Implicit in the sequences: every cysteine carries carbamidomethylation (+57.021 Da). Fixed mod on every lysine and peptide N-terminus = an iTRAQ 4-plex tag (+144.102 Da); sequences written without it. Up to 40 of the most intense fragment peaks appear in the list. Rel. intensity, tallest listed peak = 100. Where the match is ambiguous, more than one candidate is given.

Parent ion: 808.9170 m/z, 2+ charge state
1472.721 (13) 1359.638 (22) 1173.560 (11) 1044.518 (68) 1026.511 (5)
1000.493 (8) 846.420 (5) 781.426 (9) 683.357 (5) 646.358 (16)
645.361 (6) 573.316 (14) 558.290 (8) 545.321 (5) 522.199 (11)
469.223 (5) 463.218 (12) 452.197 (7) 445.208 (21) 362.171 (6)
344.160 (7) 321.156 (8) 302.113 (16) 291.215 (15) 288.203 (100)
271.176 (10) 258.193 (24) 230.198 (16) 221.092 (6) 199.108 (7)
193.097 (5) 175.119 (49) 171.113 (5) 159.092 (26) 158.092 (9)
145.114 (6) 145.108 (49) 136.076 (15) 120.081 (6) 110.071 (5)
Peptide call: IWEPTYTIMYR (0.99)
Modified residues: only the fixed ones | Chemical formula: C74[13C]3H113N16[15N]O19S | Monoisotopic mass: 1615.8190 Da | Explained intensity: 59% | From protein: E3 ubiquitin-protein ligase HECTD1 (Hectd1, Q69ZR2) | Position in protein: 1872-1882 | Precursor neutral mass: 1615.819 Da | Order not shown by the fragments: P4-T5, T7-I8, M9-Y10
Peak identities: 136.076 is immonium Y; 145.108 is intact tag; 158.092 is y1-NH3; 159.092 is immonium W; 171.113 is int. PT-CO; 175.119 is y1; 199.108 is int. PT; 230.198 is a1; 258.193 is b1; 321.156 is y2-NH3; 344.160 is int. PTY-H2O; 362.171 is int. PTY; 452.197 is y3-NH3; 463.218 is int. PTYT; 469.223 is y3; 545.321 is a3; 573.316 is b3; 683.357 is y5; 846.420 is y6; 1026.511 is y8-H2O; 1044.518 is y8; 1173.560 is y9; 1359.638 is y10

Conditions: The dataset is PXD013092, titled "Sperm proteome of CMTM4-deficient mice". The sample comes from Mus musculus. Sample details: material: sperm; itraq mix: Cmtm4 knockout and wild type. Enzyme: trypsin. Source instrument: Q Exactive.